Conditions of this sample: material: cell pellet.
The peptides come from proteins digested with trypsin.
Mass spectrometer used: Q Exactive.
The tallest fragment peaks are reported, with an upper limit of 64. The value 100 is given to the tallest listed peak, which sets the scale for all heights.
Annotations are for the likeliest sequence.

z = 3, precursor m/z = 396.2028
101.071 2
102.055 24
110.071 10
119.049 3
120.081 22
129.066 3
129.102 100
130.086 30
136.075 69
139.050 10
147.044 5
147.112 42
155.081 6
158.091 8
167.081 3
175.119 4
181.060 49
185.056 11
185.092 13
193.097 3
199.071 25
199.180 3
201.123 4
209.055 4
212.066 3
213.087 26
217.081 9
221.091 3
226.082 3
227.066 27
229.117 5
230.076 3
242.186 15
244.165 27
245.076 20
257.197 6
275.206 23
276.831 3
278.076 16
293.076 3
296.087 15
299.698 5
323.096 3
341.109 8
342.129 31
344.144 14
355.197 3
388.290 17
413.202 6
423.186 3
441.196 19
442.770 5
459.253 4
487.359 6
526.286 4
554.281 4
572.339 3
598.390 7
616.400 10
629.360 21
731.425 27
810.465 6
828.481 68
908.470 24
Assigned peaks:
147.112: y1+
275.206: y2+
388.290: y3+
487.359: y4+
616.400: y5+
731.425: y6+
828.481: y7+
276.831: y7+++
245.076: b2+
129.102: y1-H2O+
130.086: y1-NH3+
257.197: y2-H2O+
598.390: y5-H2O+
299.698: y5-H2O++
810.465: y7-H2O+
227.066: b2-H2O+
341.109: b3-H2O+
102.055: a1+
217.081: a2+
342.129: PDE internal
344.144: DEV internal
441.196: PDEV internal
554.281: PDEVL internal
What it could be:
1. EDNPDEVLKK [0.99]
Modified residues: none; Elemental formula: C50H83N13O20; Precursor mass error: -1.0 ppm; Backbone bonds with an ion: 8 of 9; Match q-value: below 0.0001; Source protein: Cytidylate kinase (cmk, A0AA87NSD3); Stretches of unproven order: E1-D2